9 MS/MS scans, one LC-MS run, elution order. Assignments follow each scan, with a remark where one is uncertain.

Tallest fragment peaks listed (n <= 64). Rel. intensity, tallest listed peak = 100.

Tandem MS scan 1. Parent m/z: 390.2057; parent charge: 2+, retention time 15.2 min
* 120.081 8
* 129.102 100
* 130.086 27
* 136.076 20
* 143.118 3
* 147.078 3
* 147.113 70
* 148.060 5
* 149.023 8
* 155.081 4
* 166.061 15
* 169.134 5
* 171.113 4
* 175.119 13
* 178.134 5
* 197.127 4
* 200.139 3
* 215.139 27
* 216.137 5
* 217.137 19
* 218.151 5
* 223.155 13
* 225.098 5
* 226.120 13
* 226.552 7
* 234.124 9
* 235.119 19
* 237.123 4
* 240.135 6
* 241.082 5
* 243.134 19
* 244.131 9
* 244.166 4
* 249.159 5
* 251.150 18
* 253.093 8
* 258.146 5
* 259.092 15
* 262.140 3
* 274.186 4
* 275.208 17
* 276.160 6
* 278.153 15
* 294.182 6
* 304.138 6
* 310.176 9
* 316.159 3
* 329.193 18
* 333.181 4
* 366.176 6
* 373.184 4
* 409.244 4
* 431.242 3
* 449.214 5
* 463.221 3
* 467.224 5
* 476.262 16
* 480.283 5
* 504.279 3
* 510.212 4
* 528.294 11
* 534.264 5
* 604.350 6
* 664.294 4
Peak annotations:
m/z 147.113: y1 +K
m/z 310.176: y2 +Y
m/z 409.244: y3 +V
m/z 480.283: y4 +A
m/z 276.160: y5²⁺ +A
m/z 333.181: y6²⁺ +N
m/z 129.102: y1-H2O
m/z 130.086: y1-NH3
m/z 136.076: imm. Y
Leading candidate: NNAAVYK
Match confidence: fairly high, 90%
PTMs: none
Cleavages seen: 6 of 6
Source protein: Protein translocase subunit SecA (secA, H9UDU6)
Order not fixed by the main ion series: none

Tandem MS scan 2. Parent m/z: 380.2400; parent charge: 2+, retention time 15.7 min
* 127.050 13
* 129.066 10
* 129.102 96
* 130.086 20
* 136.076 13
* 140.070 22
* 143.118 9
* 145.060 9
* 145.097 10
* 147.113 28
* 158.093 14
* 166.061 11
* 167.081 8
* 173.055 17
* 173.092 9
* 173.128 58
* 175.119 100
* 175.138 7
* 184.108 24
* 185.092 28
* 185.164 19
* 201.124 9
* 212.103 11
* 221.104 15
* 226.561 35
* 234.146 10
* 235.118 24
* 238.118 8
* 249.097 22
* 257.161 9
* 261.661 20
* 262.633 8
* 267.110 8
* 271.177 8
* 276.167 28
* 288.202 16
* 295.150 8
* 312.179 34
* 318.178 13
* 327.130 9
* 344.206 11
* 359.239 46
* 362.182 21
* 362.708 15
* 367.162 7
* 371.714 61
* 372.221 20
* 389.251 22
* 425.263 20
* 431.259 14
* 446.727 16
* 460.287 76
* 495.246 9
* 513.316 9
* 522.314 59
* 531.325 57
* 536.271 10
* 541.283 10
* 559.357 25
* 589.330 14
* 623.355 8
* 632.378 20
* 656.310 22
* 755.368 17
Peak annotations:
m/z 147.113: y1 +K
m/z 318.178: y3 +NG
m/z 431.259: y4 +I
m/z 559.357: y5 +K
m/z 201.124: b2 +SL
m/z 129.102: y1-H2O
m/z 130.086: y1-NH3
m/z 173.128: a2
Leading candidate: SLKINGK
Match confidence: low, 60%
Competing matches: another sequence or form (low, 40%)
Likely interfering peptide: QTATAIR (2+), giving y1 175.119, y2 288.202, y3 359.239, y4 460.287, y5 531.325, y6 632.378

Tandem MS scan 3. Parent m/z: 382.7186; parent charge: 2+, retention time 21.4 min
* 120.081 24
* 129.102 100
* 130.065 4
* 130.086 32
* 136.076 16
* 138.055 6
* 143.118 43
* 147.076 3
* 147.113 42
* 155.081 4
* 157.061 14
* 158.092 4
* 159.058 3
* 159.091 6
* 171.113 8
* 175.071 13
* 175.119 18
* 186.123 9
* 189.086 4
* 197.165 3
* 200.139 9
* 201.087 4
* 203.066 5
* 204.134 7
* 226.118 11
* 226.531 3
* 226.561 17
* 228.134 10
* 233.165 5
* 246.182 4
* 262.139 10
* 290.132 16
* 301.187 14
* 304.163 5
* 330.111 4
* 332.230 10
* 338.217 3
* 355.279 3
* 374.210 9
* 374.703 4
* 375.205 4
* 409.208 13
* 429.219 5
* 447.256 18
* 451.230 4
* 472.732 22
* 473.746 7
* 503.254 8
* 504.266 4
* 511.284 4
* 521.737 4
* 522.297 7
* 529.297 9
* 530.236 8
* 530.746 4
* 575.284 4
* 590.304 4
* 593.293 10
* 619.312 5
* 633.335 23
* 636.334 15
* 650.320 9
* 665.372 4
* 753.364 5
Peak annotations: no assignments
Leading candidate: no reliable match

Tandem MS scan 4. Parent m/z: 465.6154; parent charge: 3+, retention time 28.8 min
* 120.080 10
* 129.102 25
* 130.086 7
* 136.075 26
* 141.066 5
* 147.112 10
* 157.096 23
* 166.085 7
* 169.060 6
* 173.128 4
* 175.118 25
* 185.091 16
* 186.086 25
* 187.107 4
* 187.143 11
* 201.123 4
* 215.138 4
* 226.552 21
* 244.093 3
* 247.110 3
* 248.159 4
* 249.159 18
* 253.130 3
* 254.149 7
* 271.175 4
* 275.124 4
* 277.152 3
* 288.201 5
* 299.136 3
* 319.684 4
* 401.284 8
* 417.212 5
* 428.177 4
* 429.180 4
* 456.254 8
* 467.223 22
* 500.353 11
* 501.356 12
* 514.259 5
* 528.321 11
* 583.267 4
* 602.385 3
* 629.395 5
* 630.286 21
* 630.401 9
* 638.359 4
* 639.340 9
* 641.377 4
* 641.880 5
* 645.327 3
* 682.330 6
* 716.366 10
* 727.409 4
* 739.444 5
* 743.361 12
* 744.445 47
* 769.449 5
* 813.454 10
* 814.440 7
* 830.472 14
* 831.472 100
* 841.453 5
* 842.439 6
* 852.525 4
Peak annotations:
m/z 147.112: y1 +K
m/z 248.159: y2 +T
m/z 602.385: y6
m/z 739.444: y7 +H
m/z 852.525: y8 +I
m/z 641.377: y12²⁺
m/z 201.123: b2 +IS
m/z 129.102: y1-H2O
m/z 130.086: y1-NH3
m/z 215.138: y4-NH3²⁺
m/z 173.128: a2
m/z 641.880: y12²⁺ 13C
Leading candidate: ISDKVIHGVVVTK
Match confidence: fairly high, 90%
PTMs: none
Cleavages seen: 7 of 12
Source protein: glycerate 2-kinase (Ferpe_1487, H9UDG3)
Order not fixed by the main ion series: D3-V5, G8-V11
Likely interfering peptide: PSNEVIIR (2+), giving y1 175.118, b2 185.091, y2 288.201, b3 299.136, y3 401.284, b4 428.177, y4 500.353, y5 629.395, y7 830.472

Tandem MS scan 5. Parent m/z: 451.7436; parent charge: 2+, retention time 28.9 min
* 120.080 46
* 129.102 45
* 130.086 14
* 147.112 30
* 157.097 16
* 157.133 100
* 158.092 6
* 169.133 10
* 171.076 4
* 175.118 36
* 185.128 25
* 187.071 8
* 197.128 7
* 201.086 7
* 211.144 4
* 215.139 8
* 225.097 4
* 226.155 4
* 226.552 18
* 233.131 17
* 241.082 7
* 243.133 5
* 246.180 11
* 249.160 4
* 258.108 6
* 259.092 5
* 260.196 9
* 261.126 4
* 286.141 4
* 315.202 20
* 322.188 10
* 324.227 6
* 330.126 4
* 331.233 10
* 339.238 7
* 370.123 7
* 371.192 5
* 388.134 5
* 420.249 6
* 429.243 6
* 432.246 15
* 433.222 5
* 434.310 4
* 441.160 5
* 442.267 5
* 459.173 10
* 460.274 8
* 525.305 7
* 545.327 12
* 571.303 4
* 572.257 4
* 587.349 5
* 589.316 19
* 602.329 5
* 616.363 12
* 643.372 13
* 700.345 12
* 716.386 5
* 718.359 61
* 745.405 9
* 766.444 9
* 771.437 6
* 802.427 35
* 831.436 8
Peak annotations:
m/z 147.112: y1 +K
m/z 260.196: y2 +L
m/z 331.233: y3 +A
m/z 460.274: y4 +E
m/z 589.316: y5 +E
m/z 718.359: y6 +E
m/z 831.436: y7 +L
m/z 185.128: b2 +AL
m/z 572.257: b5 +EEE
m/z 129.102: y1-H2O
m/z 130.086: y1-NH3
m/z 442.267: y4-H2O
m/z 571.303: y5-H2O
m/z 700.345: y6-H2O
m/z 157.133: a2
m/z 330.126: int EEA
m/z 370.123: int EEE-H2O
m/z 388.134: int EEE
m/z 459.173: int EEEA
Leading candidate: ALEEEALK
Match confidence: high, 99%
PTMs: none
Cleavages seen: 7 of 7
Source protein: Methylthioribose-1-phosphate isomerase (mtnA, H9U9M0)
Order not fixed by the main ion series: none
Likely interfering peptide: VGEALGEVK (2+), giving b2 157.097, y2 246.180, b3 286.141, y4 432.246, y5 545.327, y6 616.363, y7 745.405, y8 802.427

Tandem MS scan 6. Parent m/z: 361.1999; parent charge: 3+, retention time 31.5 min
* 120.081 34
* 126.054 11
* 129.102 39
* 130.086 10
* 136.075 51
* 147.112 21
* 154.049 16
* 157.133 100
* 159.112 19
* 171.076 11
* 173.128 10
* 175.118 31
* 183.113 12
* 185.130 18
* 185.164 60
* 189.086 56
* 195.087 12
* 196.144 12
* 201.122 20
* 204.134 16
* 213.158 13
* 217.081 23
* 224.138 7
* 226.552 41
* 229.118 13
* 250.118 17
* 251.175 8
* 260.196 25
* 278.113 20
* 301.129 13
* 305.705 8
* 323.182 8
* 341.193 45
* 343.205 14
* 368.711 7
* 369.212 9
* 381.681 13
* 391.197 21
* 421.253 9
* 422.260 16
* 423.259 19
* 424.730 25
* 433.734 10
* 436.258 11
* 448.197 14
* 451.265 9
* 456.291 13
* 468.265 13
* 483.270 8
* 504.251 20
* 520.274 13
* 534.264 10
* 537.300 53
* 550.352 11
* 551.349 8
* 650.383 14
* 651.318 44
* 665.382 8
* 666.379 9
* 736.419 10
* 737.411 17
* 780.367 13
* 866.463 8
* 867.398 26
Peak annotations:
m/z 147.112: y1 +K
m/z 260.196: y2 +L
m/z 423.259: y3 +Y
m/z 737.411: y6 +NVT
m/z 369.212: y6²⁺
m/z 129.102: y1-H2O
m/z 130.086: y1-NH3
m/z 136.075: imm. Y
Leading candidate: KTDNVTYLK
Match confidence: very low, 35%
Competing matches: another sequence or form (medium, 65%)
Likely interfering peptide: VLSEFYHGK (3+), giving y2 204.134, b2 213.158, y3 341.193, y4 504.251, y5 651.318, y6 780.367, y7 867.398

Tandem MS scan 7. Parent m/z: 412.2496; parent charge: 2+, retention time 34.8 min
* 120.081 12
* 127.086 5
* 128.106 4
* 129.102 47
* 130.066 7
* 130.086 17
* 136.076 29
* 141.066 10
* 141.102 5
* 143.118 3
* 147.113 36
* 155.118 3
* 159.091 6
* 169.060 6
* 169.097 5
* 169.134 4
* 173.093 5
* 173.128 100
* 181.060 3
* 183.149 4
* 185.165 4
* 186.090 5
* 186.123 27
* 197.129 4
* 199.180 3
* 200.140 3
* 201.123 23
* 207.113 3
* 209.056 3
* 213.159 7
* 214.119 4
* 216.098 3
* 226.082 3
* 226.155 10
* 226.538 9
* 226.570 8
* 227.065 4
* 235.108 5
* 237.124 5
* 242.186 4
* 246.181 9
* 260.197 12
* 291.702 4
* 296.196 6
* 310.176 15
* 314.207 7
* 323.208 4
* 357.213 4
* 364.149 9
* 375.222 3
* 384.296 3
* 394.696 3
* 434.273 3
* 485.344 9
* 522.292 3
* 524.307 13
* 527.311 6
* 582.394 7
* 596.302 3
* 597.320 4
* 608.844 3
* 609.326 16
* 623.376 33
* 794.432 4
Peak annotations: no assignments
Leading candidate: no peptide assigned

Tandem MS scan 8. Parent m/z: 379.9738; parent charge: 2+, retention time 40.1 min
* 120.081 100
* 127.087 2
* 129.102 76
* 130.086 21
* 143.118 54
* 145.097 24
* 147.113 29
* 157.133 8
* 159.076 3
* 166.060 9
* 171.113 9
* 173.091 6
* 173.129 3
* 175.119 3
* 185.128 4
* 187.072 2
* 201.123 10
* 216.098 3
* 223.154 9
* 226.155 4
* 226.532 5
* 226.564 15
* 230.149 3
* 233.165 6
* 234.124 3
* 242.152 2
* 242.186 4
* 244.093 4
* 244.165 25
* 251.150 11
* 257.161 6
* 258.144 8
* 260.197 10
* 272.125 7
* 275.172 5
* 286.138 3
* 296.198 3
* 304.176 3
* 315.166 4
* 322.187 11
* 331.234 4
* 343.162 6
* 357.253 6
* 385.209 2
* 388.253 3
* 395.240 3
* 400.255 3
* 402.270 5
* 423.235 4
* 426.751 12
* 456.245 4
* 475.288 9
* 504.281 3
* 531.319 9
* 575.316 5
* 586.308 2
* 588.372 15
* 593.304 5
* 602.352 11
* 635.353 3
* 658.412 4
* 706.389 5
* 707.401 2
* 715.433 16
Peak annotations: no assignments
Leading candidate: unassigned

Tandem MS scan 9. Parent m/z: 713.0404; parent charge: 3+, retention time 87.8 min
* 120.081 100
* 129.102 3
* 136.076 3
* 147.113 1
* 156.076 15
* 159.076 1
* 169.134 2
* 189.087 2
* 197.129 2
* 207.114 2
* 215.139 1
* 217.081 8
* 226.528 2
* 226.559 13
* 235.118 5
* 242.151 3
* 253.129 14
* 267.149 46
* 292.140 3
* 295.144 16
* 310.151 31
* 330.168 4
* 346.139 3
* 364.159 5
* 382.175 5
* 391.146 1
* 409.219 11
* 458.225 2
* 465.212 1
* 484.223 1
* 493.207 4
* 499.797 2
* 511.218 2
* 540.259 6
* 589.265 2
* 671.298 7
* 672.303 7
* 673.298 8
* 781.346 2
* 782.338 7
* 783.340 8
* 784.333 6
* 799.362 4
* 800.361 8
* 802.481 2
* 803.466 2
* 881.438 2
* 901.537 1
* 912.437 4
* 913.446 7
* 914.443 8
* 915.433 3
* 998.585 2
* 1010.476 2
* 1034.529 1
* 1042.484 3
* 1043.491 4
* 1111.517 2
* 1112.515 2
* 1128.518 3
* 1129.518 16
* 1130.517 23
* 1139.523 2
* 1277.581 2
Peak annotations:
m/z 147.113: y1 +K
m/z 901.537: y8
m/z 998.585: y9 +P
m/z 499.797: y9²⁺
m/z 881.438: b7
m/z 1010.476: b8 +E
m/z 1139.523: b9 +E
m/z 129.102: y1-H2O
m/z 330.168: int VTE
m/z 511.218: int FDTF
m/z 120.081: imm. F
Leading candidate: KELFDTFEEPVNVTEVLK
Match confidence: medium, 70%
Competing matches: another sequence or form (very low, 30%)

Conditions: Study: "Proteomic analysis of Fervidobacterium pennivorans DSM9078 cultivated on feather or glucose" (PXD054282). Origin (species): Fervidobacterium pennivorans DSM 9078. Sample conditions: strain: DSM 9078; genome: CP003260. The proteins had been digested by trypsin. MS used: Orbitrap Exploris 480.